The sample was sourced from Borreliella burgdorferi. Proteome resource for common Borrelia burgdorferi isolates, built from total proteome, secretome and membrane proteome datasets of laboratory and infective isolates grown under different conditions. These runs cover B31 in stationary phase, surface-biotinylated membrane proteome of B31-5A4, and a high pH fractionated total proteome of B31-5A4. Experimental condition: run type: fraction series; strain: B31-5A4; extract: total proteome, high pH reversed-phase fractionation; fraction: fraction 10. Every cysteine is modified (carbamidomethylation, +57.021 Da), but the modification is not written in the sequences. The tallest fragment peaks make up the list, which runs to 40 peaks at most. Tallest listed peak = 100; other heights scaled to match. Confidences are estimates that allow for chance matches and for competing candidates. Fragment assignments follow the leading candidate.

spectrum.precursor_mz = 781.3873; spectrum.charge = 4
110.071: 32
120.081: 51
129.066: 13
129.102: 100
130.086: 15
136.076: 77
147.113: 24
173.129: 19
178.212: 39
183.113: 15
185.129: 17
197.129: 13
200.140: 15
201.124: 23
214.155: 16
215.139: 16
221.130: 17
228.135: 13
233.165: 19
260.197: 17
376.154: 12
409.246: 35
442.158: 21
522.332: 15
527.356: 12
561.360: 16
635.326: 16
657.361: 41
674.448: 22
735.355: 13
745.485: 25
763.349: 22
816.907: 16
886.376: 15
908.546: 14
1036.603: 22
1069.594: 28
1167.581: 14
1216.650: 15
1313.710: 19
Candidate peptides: unknown